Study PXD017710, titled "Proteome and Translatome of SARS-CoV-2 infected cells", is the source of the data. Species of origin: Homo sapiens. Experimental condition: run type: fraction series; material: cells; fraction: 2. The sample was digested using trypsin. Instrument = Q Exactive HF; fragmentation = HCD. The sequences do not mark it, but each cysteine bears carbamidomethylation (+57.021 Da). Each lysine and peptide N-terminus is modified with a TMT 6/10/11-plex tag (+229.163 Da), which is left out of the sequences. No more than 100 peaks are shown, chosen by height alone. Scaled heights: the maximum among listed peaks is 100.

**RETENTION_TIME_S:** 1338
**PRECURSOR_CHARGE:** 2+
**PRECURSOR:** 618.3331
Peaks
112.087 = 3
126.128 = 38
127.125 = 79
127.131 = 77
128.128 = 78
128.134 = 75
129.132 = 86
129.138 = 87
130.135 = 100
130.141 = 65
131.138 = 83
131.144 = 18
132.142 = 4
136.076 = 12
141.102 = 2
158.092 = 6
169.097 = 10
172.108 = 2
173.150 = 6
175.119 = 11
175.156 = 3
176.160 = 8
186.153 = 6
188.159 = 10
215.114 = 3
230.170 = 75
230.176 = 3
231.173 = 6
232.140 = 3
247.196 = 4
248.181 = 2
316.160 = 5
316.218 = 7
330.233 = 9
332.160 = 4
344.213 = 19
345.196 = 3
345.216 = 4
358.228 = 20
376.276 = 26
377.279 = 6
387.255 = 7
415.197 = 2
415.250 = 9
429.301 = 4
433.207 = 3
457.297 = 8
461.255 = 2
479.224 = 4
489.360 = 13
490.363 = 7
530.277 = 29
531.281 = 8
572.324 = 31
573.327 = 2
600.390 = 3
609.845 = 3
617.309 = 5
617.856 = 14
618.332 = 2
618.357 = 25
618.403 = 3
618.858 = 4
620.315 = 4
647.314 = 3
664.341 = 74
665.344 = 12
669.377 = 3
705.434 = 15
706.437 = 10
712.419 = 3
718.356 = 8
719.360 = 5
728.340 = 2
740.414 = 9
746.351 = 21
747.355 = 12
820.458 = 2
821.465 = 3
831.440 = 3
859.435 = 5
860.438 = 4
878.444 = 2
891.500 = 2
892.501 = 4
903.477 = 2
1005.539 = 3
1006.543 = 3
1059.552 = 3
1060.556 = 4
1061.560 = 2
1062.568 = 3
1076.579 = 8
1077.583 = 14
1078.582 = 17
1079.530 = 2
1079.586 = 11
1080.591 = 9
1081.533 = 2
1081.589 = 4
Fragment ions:
y1 +R	175.119
y2 +G	232.140
y6	664.341
y8 +VD	878.444
b1 +Q	358.228
b2 +V	457.297
b3 +D	572.324
b4 +P	669.377
b5 +A	740.414
b6 +Y	903.477
y1-NH3	158.092
y2-NH3	215.114
y3-NH3	316.160
y4-NH3	479.224
y6-NH3	647.314
a1	330.233
a2	429.301
a5	712.419
precursor^2	618.332
int(PAY)	332.160
int(PAYT)	433.207
immonium R-NH3	112.087
immonium Y	136.076
whole tag	230.170
reporter	126.128
reporter	127.125
reporter	127.131
reporter	128.128
reporter	128.134
reporter	129.132
reporter	129.138
reporter	130.135
reporter	130.141
reporter	131.138
reporter	131.144
reporter 13C	132.142
whole tag 13C	231.173
b3 13C	573.327
y6 13C	665.344
Peptide call: QVDPAYTGR (prob. 0.99)
Molecular formula: C51[13C]4H87N14[15N]O17
Monoisotopic mass: 1234.6509 Da
Error: +0.6 ppm
Intensity explained: 72%
Precursor neutral mass: 1234.652 Da
Stretches of unproven order: none